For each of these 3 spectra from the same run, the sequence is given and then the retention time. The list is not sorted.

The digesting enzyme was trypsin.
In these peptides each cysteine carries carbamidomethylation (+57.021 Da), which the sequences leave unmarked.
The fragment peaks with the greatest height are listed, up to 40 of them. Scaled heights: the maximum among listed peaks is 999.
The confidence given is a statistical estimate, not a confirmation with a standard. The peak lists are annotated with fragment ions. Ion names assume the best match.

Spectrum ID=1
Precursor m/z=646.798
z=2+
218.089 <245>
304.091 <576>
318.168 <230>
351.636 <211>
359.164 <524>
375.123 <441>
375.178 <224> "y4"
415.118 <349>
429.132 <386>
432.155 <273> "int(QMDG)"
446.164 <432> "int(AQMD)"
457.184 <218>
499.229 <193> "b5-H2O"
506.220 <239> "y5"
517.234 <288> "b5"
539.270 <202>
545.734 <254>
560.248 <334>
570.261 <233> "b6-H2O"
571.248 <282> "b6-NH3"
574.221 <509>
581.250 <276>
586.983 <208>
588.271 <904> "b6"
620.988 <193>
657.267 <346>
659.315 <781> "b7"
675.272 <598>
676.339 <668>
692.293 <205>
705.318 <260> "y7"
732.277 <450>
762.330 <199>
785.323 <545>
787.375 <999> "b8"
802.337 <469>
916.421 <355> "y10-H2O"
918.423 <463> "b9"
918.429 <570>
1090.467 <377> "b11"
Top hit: NMITGAAQMDGAI - secure
tR = 56.5 min

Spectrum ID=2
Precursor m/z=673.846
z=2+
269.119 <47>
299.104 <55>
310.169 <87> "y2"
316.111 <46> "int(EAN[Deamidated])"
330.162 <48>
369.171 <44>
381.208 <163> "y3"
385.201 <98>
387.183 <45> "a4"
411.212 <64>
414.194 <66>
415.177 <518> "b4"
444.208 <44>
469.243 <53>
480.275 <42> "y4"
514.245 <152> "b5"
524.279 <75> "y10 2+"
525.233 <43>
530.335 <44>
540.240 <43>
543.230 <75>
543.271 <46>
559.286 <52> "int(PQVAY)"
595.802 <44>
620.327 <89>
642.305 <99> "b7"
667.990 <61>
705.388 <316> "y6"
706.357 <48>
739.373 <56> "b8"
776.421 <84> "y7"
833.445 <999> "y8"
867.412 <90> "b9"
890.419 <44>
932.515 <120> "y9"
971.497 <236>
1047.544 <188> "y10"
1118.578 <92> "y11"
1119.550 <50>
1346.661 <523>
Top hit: VEAN[Deamidated]VGAPQVAYK - secure
tR = 26.7 min

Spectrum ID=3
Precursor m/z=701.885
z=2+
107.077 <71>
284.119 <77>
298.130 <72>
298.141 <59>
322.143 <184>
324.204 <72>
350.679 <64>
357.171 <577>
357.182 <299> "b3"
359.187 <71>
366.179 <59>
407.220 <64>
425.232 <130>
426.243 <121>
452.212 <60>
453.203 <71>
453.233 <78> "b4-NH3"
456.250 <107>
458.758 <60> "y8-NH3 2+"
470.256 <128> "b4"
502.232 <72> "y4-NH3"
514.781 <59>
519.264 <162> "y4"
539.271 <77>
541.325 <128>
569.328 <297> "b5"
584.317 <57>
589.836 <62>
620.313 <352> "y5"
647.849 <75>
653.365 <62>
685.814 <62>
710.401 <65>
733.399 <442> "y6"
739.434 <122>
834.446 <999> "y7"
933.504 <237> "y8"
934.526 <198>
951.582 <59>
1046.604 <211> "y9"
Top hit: LNELVTLTCLAR - secure
tR = 61.8 min